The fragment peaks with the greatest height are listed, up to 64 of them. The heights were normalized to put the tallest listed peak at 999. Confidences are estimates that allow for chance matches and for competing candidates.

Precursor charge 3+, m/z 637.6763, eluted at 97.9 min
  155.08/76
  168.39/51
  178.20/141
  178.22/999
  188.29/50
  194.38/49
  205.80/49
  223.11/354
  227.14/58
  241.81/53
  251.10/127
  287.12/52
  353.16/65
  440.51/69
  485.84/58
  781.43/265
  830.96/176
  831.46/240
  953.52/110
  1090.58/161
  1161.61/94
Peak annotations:
* 953.52 = y8
* 1090.58 = y9 +H
* 1161.61 = y10 +A
* 781.43 = y14++
* 830.96 = y15++ +V
* 251.10 = b2 +SY
* 223.11 = a2
* 831.46 = y15++ isotope
Peptide matches:
  SYVSSLLAHYLFQGGLR - probable, 90%
Theoretical neutral mass: 1910.0050 Da
Precursor mass error: +1.1 ppm
Share of listed intensity explained: 46%
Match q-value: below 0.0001
Taxon: Homo sapiens
Measured neutral mass: 1910.007 Da
Residues the ladder does not order: S1-Y2, S4-L7, Y10-R17

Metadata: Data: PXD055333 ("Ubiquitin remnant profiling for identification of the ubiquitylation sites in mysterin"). The sample was prepared from Homo sapiens. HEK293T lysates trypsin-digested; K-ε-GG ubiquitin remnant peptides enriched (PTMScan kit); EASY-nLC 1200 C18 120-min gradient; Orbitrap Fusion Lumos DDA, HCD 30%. Recorded for this sample: strain: HEK293T; material: cells; genotype: mysterin RING finger and RZ finger mutant (H4014N/H4509A) overexpression; extract: K-ε-GG ubiquitin remnant peptide enrichment. The digestion used trypsin. Instrument and fragmentation method: Orbitrap Fusion Lumos, HCD.